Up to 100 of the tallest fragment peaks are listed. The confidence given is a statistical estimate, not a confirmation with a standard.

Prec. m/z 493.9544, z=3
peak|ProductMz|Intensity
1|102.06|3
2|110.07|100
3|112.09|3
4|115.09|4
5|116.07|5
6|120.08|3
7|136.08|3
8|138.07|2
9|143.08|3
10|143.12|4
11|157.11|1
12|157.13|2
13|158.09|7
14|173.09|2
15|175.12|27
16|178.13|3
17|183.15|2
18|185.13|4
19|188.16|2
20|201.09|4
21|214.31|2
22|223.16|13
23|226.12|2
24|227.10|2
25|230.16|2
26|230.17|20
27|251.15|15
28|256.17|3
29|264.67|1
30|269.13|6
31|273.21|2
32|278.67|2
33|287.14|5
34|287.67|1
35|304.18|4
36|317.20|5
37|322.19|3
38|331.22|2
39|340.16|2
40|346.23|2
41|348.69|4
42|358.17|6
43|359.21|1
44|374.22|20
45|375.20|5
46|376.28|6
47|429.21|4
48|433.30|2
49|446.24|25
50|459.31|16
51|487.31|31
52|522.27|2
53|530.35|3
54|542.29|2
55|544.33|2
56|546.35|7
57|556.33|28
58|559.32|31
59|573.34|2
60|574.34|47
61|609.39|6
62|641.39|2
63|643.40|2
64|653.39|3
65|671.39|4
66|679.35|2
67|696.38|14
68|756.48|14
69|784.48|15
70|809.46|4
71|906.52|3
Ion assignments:
mz,ion
110.07,H immonium
574.34,b4
487.31,b3
559.32,y5
556.33,b4-H2O
175.12,y1
446.24,y4
374.22,b2
230.17,tag ion
459.31,a3
251.15,int(LH)
784.48,b6
696.38,y6
756.48,a6
223.16,int(LH-CO)
158.09,y1-NH3
546.35,a4
358.17,y3-NH3
375.20,y3
317.20,b1
287.14,y2-NH3
348.69,y6++
185.13,int(LA)
671.39,b5
809.46,y7
115.09,int(AA-CO)
201.09,int(AE)
429.21,y4-NH3
112.09,R-NH3 immonium
906.52,y8
102.06,E immonium
322.19,int(HLA)
143.08,int(AA)
653.39,b5-H2O
256.17,int(LAA)
542.29,y5-NH3
544.33,b9-H2O++
157.13,int(LA-CO)
173.09,int(AE-CO)
679.35,y6-NH3
643.40,a5
346.23,a2
157.11,y1-H2O
Rank 1: [TMT6plex]-SGISPLHLAAER (very high)
Modifications: a TMT 6/10/11-plex tag on the N-terminus
Error: +0.4 ppm
Protein match: Ankyrin repeat and SOCS box protein 2 (Asb2, Q8K0L0)
Location: 368-379
Measured neutral mass: 1478.841 Da
Order taken from the database: A10-E11

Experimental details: The biological material was derived from Mus musculus. The sample: material: skeletal muscle. Protease for the digest: trypsin. Spectra were acquired on Q Exactive HF.